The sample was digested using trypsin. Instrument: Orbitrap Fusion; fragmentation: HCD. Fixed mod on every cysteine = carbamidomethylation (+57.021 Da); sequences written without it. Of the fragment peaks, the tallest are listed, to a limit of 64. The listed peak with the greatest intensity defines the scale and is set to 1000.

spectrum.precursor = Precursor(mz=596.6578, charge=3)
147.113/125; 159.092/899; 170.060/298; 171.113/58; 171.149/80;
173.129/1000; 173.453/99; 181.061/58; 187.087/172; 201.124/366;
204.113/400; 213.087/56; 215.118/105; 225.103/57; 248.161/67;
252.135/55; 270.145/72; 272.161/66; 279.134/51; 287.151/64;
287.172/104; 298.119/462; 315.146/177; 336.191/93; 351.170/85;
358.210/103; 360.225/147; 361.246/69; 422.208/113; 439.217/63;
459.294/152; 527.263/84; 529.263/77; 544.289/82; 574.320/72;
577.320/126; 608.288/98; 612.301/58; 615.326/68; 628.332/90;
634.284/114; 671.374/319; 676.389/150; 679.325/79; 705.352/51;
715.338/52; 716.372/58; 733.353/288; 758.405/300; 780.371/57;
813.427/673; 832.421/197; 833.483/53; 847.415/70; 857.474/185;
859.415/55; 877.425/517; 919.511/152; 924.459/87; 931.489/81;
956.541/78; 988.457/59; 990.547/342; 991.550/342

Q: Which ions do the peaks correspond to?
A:
y1 +K 147.11
y4 +GGV 360.23
y5 +V 459.29
y6 +D 574.32
y7 +P 671.37
y7 2+ 336.19
y8 +S 758.41
y9 +V 857.47
y10 +V 956.54
b6 634.28
b7 +V 733.35
b8 +V 832.42
b9 +V 931.49
b2-H2O 187.09
b7-H2O 715.34

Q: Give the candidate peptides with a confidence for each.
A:
#1 GFKGDEVVVVSPDVGGVK (confident)
Apparently also in the isolation window: TVASGVVSEITK, charge 2, m/z 595.83; its peaks: b2 201.12, y2 248.16, b3 272.16, y3 361.25, y5 577.32, y6 676.39, y9 919.51, y10 990.55